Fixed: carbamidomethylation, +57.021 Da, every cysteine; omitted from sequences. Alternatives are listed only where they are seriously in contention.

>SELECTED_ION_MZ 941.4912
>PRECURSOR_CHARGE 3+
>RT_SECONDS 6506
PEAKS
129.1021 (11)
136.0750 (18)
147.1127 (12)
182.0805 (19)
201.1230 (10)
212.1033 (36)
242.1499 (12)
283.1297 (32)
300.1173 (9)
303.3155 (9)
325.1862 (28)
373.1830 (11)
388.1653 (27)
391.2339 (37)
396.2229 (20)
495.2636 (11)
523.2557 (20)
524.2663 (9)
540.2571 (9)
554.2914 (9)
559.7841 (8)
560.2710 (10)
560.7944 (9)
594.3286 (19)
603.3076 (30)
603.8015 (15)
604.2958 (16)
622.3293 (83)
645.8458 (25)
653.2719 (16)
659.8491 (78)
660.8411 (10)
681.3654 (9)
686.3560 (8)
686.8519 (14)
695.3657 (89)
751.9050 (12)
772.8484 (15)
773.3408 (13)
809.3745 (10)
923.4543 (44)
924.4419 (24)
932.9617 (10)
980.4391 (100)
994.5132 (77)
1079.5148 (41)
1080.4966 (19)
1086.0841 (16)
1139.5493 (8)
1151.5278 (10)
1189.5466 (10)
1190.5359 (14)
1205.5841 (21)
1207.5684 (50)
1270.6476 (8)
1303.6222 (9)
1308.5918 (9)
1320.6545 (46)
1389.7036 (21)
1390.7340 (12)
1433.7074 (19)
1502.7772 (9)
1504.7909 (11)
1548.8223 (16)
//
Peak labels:
136.0750  Y immonium
182.0805  y1
201.1230  b2
212.1033  internal PN
242.1499  internal IQ
283.1297  y2
300.1173  internal PDS
325.1862  internal PNL
373.1830  internal PGFA
396.2229  internal APNL
495.2636  a5
523.2557  b5
540.2571  y10^2+
603.3076  b12^2+
604.2958  y11^2+
622.3293  b6
653.2719  y6
659.8491  b13^2+
660.8411  y12^2+
686.3560  b14-H2O^2+
686.8519  b14-NH3^2+
695.3657  b14^2+
751.9050  b15^2+
809.3745  y7
980.4391  y9
994.5132  b10
1079.5148  y10
1189.5466  y11-H2O
1190.5359  y11-NH3
1205.5841  b12
1207.5684  y11
1270.6476  b25^2+
1303.6222  y12-NH3
1320.6545  y12
1389.7036  b14
1504.7909  y14
Putative IDs:
1. SIQGHVPGFAPNLAIIQVGNRPDSATY	99%
Chemical formula: C126H196N36O38
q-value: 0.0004

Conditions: Protease for the digest: trypsin. Precursor fragmentation: HCD.